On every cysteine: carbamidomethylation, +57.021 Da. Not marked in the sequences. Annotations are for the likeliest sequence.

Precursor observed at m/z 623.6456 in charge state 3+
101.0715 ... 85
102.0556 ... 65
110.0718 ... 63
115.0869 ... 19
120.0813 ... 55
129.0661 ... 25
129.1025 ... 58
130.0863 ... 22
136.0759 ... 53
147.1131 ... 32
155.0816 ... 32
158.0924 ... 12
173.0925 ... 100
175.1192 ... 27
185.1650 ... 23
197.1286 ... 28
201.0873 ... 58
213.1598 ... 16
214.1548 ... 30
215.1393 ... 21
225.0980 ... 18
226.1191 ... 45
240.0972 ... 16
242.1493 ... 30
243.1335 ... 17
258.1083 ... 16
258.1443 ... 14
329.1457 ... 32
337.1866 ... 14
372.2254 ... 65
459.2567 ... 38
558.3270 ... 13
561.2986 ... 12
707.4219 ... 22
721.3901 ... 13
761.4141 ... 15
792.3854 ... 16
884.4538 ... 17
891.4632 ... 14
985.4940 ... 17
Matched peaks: 147.11 y(1) +K, 372.23 y(3) +PQ, 459.26 y(4) +S, 558.33 y(5) +V, 721.39 y(6) +Y, 884.45 y(7) +Y, 985.49 y(8) +T, 201.09 b(2) +AE, 329.15 b(3) +Q, 129.10 y(1)-H2O, 130.09 y(1)-NH3, 258.14 y(2)-NH3, 173.09 a(2), 214.15 internal-QI-CO, 225.10 internal-SH, 226.12 internal-PQ, 240.10 internal-EQ-H2O, 242.15 internal-QI, 258.11 internal-EQ, 101.07 immonium Q, 102.06 immonium E, 110.07 immonium H, 120.08 immonium F, 136.08 immonium Y
Best match: AEQIAFSHTYYVSPQK
Confidence: very strong, 99%
PTMs: none
Monoisotopic mass: 1867.9105 Da
Precursor error: +2.4 ppm
Bond coverage: 9 of 15
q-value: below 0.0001
Organism: Bordetella bronchiseptica
Stretches of unproven order: A1-E2, I4-H8, P14-Q15

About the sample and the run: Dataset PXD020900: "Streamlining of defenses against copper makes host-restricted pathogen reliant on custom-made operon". Sample source (organism): Bordetella bronchiseptica. Recorded for this sample: material: cells; medium: Stainer-Scholte medium. The protease here was trypsin. Acquired on Q Exactive.